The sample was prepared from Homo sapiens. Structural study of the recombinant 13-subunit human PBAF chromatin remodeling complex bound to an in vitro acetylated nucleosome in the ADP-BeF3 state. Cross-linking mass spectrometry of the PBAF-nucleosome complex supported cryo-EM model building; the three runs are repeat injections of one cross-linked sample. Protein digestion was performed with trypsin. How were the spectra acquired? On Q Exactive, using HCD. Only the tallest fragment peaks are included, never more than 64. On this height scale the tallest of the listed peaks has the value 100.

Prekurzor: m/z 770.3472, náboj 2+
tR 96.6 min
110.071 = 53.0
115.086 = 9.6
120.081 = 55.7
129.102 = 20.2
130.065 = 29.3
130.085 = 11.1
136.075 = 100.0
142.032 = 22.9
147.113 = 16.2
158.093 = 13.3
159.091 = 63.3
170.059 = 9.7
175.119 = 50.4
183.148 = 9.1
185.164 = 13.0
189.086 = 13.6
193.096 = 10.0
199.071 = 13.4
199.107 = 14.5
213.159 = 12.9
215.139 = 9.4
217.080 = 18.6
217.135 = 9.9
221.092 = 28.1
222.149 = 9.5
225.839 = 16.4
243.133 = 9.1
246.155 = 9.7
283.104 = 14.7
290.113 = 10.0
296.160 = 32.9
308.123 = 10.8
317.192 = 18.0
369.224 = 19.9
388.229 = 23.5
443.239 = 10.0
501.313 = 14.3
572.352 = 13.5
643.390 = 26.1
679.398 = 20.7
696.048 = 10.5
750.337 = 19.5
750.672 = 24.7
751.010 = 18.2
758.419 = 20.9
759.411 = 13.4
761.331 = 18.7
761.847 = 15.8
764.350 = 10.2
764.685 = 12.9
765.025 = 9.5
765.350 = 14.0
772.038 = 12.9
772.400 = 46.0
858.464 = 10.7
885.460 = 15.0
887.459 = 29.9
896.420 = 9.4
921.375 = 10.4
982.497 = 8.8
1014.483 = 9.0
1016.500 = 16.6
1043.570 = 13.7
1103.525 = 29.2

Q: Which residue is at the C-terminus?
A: Arginine, symbol R.

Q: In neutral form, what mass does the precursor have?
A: The neutral mass is 1538.680 Da, from (m/z − 1.00728) × 2.

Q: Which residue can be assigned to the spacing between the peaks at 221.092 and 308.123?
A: The interval measures 87.031 and matches serine (S), residue mass 87.032.

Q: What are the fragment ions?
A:
136.08 imm Y
175.12 y1
887.46 y9
1103.53 y11
221.09 b2
643.39 y7
388.23 y4
758.42 y8
317.19 y3
1016.50 y10
501.31 y5
572.35 y6
158.09 y1-NH3
308.12 b3
193.10 a2
290.11 b3-H2O
246.16 y2

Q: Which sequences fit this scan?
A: YGSESEEDAALAAAR 99%

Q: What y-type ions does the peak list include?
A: y1, y2, y3, y4, y5, y6, y7, y8, y9, y10 and y11.

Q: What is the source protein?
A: Protein polybromo-1 (PBRM1, Q86U86), residues 351 to 365.

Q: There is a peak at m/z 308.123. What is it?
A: What appears at m/z 308.123 is b3, namely the first 3 residues (YGS), charge 1+.

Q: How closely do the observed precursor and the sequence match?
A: -3.3 ppm, based on a calculated m/z of 770.3497.